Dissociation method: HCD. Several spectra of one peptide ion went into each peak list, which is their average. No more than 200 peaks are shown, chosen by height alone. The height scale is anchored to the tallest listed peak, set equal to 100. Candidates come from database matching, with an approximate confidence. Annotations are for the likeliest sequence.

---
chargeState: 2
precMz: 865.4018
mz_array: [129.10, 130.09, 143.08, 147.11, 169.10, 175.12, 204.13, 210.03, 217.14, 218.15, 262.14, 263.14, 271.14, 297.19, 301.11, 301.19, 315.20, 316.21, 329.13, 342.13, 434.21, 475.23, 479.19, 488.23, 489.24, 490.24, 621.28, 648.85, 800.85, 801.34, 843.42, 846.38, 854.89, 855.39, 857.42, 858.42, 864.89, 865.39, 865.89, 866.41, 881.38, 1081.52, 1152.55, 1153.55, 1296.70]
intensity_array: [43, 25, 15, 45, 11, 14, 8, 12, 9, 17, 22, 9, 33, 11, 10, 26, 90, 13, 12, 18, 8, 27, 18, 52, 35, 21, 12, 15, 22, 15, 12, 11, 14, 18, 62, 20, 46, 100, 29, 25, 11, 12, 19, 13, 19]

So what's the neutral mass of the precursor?
Take the m/z, subtract 1.00728, multiply what remains by 2, and you get 1728.789 Da.

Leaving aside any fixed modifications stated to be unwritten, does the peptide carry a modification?
Yes. Mods: nitration on Y4 and carbamidomethylation on C13.

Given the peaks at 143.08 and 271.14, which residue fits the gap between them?
Gap of 128.06 observed, consistent with residue mass 128.06 for glutamine (Q).

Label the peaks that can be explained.
y1 +K = 147.11, y2 +A = 218.15, y3 +P = 315.20, y4 +C(+57.02) = 475.23, y8 = 857.42, y10 +SH = 1081.52, y11 +A = 1152.55, b2 +AA = 143.08, b3 +Q = 271.14, b4 +Y(+44.99) = 479.19, y1-H2O = 129.10, y1-NH3 = 130.09, y3-H2O = 297.19, parent++ = 865.39, internal PA = 169.10, internal C(+57.02)PA = 329.13, y3 isotope = 316.21, y8 isotope = 858.42, parent++ isotope = 865.89, parent++ 2nd isotope = 866.41, y11 isotope = 1153.55

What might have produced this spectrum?
1) AAQY(+44.99)VASHPGEVC(+57.02)PAK	99%

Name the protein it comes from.
Alkyl hydroperoxide reductase C (ahpC, P0AE08), residues 154 to 169.

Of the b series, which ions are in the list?
b2, b3 and b4.